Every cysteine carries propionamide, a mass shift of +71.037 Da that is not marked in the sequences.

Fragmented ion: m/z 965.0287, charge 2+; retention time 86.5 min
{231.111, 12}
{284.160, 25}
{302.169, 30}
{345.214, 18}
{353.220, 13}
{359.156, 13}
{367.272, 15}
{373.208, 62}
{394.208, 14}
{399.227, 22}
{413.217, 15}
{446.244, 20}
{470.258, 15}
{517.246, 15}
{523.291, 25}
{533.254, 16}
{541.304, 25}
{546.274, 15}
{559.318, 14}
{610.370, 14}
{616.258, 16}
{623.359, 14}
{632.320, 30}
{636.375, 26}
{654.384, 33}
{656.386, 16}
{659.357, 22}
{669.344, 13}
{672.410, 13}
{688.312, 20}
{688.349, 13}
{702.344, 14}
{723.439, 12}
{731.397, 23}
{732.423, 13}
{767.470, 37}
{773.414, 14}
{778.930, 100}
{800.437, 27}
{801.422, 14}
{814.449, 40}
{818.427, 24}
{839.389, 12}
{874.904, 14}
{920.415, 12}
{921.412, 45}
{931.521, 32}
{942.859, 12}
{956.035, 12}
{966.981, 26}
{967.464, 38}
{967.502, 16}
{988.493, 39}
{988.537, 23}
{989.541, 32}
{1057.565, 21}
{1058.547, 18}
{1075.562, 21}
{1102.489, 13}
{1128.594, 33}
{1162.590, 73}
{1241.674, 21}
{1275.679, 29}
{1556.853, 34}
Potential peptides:
- STIAPALISSGLSVVEQEK | 0.99
PTMs: none
Calculated mass: 1928.0466 Da
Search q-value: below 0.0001
Source protein: Gamma-enolase (ENO2, P09104)
Measured neutral mass: 1928.043 Da
Termini: one end was not made by the enzyme
Matched peaks: 284.160 (b3-H2O), 302.169 (b3), 345.214 (a4), 353.220 (internal-IAPA), 373.208 (b4), 470.258 (b5), 523.291 (b6-H2O), 533.254 (y4), 541.304 (b6), 632.320 (y5), 636.375 (b7-H2O), 654.384 (b7), 731.397 (y6), 767.470 (b8), 778.930 (y15 2+), 814.449 (y16 2+), 818.427 (y7), 931.521 (y8), 956.035 (precursor-H2O 2+), 988.537 (y9), 1057.565 (y10-H2O), 1058.547 (y10-NH3), 1075.562 (y10), 1162.590 (y11), 1275.679 (y12), 1556.853 (y15)

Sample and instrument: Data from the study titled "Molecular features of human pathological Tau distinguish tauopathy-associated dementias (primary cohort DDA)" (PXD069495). The sample was prepared from Homo sapiens. Conditions of this sample: material: cerebral cortex; clinical group: chronic traumatic encephalopathy; extract: sarkosyl-insoluble fraction. The protease here was trypsin. Spectra were acquired on timsTOF Pro.